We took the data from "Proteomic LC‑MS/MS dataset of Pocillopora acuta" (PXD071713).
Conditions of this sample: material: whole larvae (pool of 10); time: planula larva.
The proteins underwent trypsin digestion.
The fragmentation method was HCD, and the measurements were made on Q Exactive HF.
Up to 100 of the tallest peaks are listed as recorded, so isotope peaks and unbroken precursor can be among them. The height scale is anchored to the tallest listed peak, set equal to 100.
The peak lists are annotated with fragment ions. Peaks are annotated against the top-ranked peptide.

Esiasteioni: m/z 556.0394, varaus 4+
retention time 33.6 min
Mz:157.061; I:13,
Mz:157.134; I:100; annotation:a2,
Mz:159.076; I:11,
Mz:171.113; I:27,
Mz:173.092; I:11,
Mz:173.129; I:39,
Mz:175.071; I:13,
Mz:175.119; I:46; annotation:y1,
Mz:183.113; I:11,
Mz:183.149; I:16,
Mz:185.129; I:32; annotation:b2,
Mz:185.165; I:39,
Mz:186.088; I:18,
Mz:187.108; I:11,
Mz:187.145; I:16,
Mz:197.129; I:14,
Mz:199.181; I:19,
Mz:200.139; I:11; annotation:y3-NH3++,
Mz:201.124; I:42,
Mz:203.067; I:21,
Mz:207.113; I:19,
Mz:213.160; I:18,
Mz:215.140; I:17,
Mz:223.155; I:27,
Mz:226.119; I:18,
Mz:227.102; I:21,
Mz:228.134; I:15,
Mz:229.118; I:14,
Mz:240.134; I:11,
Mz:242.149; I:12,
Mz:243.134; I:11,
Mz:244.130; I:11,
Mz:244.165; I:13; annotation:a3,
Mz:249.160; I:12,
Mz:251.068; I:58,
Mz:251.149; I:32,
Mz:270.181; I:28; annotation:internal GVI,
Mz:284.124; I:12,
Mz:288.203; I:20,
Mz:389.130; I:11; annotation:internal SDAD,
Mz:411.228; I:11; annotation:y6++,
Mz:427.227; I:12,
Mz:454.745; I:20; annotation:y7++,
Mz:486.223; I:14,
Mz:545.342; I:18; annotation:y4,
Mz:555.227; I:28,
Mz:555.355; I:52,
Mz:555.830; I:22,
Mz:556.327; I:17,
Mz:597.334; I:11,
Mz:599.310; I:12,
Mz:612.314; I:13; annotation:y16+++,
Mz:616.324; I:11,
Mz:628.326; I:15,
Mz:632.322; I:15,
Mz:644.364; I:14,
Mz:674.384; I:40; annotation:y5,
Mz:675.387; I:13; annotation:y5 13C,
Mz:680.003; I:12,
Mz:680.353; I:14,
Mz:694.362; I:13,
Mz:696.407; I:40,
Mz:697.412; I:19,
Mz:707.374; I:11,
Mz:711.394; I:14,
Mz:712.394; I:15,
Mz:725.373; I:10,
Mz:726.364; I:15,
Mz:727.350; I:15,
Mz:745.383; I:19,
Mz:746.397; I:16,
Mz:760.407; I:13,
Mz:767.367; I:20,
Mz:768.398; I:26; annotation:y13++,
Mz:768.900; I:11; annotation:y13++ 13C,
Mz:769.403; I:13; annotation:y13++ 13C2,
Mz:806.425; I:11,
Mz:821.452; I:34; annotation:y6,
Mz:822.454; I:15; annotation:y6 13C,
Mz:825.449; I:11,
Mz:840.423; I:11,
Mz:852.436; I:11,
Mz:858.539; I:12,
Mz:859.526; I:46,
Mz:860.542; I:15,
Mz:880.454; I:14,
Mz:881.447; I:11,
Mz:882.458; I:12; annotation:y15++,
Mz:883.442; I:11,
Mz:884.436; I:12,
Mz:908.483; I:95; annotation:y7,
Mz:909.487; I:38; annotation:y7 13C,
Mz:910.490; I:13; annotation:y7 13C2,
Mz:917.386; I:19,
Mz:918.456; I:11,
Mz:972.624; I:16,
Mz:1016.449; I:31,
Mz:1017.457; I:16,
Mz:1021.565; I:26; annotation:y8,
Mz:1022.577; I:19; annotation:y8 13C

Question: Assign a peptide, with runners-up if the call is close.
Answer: AISDADLDKDGVISFEELKR (firm)

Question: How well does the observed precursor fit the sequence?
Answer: Compared with the calculated m/z (556.0391), the error amounts to +0.5 ppm.

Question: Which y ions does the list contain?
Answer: y1, y4, y5, y6, y7, y8, y13, y15 and y16.

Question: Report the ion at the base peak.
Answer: For m/z 157.134, the assignment is a2: the first 2 residues (AI), charge 1+, minus CO.